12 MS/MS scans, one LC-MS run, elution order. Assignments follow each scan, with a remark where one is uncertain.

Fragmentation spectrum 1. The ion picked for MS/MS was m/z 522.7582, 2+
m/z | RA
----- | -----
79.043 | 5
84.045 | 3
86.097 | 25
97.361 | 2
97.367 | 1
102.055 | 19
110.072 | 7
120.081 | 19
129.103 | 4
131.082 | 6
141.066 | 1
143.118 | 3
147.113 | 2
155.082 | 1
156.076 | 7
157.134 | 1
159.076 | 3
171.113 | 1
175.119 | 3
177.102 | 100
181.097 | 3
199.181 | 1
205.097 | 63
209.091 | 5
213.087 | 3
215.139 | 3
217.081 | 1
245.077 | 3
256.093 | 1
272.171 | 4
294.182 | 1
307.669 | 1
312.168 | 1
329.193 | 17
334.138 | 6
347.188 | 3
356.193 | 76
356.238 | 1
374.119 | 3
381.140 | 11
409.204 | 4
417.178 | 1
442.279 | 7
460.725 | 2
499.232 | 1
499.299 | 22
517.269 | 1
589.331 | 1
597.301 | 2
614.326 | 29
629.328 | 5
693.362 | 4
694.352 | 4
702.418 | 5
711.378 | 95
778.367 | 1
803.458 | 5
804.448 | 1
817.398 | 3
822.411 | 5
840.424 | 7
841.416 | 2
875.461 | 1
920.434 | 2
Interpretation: no reliable match
Observed mass: 1043.502 Da

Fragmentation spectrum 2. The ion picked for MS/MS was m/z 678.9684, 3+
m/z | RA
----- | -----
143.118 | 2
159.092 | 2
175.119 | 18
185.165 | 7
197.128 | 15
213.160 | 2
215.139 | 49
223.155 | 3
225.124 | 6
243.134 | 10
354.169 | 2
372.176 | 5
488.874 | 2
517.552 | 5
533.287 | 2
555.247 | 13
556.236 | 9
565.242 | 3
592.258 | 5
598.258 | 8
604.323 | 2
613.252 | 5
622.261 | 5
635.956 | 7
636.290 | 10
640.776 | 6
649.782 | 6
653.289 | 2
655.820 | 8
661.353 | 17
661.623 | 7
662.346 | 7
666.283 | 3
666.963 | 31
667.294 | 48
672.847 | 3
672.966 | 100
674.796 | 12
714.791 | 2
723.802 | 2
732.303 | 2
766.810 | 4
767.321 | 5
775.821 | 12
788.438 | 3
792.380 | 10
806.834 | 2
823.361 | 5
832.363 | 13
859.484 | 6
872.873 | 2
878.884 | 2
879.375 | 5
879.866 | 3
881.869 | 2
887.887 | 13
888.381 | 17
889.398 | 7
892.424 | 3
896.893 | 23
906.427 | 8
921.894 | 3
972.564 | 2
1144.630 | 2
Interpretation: no peptide assigned
Observed mass: 2033.883 Da

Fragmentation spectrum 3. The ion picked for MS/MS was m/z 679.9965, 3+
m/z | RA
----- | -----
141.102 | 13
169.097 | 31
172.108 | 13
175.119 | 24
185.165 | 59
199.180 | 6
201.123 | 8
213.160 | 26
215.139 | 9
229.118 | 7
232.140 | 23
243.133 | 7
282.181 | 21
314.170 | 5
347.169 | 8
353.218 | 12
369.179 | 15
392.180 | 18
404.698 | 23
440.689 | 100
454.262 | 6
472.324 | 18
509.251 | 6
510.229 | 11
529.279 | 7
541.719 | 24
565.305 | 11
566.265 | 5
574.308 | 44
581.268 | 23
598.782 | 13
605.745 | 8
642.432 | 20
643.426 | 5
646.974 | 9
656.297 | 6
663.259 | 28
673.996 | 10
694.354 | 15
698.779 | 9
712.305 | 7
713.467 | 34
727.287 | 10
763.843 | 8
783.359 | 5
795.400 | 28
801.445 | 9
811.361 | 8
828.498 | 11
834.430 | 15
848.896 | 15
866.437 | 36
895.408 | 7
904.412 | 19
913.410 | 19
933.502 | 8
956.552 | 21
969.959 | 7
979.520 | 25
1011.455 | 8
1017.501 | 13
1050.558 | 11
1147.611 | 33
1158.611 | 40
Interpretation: no peptide assigned
Observed mass: 2036.968 Da

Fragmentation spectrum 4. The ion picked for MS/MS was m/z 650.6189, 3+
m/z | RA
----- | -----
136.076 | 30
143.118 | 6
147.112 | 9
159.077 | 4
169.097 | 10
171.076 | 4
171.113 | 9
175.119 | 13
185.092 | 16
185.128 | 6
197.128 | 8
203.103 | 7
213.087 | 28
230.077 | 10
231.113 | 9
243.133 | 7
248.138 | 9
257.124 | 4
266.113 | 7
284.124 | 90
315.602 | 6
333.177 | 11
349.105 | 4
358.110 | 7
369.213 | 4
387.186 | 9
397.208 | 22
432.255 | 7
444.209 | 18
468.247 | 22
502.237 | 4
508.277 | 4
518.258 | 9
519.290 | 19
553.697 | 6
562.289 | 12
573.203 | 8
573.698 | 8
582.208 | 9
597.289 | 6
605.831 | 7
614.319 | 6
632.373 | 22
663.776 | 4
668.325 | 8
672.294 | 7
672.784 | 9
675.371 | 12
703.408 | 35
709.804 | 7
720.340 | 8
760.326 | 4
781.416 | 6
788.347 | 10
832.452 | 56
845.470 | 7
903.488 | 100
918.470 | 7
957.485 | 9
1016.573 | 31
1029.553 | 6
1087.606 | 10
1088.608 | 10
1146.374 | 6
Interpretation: unknown
Observed mass: 1948.835 Da

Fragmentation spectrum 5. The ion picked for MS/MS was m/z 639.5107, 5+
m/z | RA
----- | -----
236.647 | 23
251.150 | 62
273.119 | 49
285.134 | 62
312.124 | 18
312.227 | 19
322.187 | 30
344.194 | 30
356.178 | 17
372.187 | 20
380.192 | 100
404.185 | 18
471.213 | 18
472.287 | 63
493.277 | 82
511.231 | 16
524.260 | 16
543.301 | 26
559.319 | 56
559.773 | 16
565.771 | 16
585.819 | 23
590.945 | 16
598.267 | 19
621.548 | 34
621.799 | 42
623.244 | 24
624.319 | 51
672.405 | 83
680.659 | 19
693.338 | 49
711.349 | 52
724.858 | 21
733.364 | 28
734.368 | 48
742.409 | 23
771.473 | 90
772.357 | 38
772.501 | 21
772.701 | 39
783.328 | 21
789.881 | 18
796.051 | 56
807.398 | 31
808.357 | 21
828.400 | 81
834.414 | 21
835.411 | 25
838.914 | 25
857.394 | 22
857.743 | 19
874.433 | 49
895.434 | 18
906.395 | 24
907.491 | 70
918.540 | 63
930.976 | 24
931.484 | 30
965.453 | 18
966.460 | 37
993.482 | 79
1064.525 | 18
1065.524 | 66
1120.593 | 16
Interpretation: not identified
Observed mass: 3192.517 Da

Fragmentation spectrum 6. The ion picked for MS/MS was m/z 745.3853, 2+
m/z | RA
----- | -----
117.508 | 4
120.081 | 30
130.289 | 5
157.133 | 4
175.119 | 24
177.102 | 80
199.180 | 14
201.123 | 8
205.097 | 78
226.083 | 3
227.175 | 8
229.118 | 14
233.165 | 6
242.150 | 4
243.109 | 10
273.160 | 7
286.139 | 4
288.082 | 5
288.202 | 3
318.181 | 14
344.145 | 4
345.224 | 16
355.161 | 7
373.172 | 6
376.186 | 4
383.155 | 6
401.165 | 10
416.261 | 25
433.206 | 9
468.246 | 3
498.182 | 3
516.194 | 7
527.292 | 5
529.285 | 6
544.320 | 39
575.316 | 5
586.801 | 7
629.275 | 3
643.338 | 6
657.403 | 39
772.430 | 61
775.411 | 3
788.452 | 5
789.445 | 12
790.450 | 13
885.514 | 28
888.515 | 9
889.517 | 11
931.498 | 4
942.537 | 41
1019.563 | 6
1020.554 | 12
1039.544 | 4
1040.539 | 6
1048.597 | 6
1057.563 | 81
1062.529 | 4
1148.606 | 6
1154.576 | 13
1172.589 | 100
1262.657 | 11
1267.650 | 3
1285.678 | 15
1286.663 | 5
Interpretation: unassigned
Observed mass: 1488.756 Da

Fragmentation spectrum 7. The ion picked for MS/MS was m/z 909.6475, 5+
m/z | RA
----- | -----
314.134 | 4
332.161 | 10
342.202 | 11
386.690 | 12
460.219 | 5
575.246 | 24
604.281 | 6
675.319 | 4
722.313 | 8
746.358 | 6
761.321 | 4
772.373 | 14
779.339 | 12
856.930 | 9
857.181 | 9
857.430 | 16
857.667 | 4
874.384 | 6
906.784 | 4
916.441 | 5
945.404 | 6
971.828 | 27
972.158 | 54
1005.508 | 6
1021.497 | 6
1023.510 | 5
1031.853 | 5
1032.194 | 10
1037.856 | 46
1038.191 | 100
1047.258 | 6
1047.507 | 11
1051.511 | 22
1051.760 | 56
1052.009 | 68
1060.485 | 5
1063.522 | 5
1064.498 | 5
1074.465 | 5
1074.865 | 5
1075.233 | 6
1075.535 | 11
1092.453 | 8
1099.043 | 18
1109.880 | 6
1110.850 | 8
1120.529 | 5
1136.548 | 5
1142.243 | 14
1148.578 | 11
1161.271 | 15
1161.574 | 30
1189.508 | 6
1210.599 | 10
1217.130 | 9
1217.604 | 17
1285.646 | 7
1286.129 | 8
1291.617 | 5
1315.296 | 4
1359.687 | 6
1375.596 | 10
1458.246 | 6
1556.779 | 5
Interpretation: unidentified
Observed mass: 4543.201 Da

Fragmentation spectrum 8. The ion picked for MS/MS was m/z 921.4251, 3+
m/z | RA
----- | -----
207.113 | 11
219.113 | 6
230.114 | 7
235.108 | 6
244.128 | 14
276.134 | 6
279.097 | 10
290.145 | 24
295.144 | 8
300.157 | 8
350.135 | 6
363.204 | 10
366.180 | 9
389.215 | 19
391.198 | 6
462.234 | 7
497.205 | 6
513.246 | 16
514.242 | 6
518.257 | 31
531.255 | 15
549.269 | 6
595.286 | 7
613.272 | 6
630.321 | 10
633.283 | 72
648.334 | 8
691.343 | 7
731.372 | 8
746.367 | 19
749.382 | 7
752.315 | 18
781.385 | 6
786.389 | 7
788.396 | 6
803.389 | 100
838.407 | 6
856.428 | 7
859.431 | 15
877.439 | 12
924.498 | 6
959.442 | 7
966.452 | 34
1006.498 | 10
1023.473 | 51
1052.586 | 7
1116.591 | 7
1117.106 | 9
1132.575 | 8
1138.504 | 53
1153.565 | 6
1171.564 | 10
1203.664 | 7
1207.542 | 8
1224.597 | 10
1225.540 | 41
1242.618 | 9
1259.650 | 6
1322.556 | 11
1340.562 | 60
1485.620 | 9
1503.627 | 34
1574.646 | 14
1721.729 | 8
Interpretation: none found
Observed mass: 2761.253 Da

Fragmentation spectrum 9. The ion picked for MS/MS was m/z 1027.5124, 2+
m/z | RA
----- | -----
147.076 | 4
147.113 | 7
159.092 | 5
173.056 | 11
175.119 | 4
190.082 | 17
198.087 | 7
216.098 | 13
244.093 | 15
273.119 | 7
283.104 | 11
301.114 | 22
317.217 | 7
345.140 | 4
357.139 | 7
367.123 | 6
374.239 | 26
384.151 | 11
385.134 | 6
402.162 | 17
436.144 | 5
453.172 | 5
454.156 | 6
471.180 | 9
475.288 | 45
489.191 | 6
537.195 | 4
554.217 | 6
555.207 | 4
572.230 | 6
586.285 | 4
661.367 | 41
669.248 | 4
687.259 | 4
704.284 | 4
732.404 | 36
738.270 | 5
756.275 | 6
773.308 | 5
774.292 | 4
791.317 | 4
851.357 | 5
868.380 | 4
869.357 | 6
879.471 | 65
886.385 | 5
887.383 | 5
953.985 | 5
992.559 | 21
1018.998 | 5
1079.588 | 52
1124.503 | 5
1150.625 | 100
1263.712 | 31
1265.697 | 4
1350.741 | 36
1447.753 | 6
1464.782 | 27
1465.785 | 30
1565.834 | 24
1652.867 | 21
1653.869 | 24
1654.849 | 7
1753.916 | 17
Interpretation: no peptide assigned
Observed mass: 2053.010 Da

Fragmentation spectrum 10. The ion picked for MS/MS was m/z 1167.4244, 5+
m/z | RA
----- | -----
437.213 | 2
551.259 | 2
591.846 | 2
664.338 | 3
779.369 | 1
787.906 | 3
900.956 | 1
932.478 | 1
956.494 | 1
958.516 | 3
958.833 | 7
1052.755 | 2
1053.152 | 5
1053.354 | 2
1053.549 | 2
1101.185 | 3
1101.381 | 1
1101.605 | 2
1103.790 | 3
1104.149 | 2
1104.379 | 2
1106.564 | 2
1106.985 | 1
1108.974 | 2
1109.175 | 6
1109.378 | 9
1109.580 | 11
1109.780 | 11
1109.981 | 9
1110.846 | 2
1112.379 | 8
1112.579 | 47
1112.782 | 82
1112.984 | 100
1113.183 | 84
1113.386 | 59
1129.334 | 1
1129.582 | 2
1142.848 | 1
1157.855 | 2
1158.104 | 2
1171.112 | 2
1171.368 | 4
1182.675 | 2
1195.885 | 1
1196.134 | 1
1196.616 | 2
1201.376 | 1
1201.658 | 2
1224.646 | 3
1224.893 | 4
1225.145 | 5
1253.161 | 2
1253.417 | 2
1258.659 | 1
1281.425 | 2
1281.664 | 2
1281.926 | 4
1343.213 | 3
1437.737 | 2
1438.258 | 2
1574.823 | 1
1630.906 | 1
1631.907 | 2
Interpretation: not identified
Observed mass: 5832.086 Da

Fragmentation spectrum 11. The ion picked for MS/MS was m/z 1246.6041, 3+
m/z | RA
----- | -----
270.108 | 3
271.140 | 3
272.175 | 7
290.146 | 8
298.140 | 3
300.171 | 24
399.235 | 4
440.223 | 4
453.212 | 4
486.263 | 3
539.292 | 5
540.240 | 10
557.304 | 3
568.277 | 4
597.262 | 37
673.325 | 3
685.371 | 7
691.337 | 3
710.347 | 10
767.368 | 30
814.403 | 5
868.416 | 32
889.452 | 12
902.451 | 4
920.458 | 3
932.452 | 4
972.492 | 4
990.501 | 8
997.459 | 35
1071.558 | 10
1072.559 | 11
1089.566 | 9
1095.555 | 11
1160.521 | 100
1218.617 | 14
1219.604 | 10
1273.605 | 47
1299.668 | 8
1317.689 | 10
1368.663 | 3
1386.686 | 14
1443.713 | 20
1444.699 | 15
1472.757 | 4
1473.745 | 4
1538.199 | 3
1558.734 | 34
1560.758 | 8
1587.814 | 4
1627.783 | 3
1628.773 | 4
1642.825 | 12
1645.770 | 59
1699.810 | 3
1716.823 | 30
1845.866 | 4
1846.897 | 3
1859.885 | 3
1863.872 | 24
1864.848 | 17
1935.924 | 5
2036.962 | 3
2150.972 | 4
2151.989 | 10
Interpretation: no confident match
Observed mass: 3736.790 Da

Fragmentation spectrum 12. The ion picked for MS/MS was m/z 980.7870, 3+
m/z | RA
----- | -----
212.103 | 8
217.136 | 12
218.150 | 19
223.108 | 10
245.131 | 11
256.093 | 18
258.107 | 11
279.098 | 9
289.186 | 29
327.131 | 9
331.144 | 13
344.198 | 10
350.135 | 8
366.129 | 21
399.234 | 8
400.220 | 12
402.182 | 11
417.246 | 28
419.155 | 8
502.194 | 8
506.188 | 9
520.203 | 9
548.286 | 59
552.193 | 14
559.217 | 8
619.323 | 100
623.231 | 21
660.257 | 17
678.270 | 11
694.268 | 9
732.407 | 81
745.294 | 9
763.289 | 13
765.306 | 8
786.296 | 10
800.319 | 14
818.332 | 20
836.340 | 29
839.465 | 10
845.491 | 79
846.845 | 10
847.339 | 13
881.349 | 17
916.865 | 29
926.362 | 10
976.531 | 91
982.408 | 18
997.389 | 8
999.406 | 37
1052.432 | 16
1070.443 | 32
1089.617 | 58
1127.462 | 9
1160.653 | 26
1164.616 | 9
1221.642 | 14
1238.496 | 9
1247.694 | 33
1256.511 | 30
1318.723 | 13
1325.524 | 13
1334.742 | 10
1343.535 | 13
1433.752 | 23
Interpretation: unidentified
Observed mass: 2939.339 Da
Part of the spectrum fits: EAGFDGTSAYAGESYDASALMLLAMQAAK, charge 3, m/z 980.45; its peaks: y2 at 218.150 | b3 at 258.107 | y3 at 289.186 | y4 at 417.246 | b5 at 520.203 | y5 at 548.286 | y6 at 619.323 | b7 at 678.270 | y7 at 732.407 | b8 at 765.306 | b9 at 836.340 | y8 at 845.491 | y9 at 976.531 | b10 at 999.406 | b11 at 1070.443 | y10 at 1089.617 | b12 at 1127.462 | y11 at 1160.653 | b13 at 1256.511 | y13 at 1318.723 | b14 at 1343.535 | y14 at 1433.752

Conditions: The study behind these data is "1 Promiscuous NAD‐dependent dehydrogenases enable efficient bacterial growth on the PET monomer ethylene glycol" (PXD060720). The material is from Paracoccus denitrificans SD1. The sample: material: cells. Protease: trypsin. Instrument: Orbitrap Exploris 480 (fragmentation by HCD).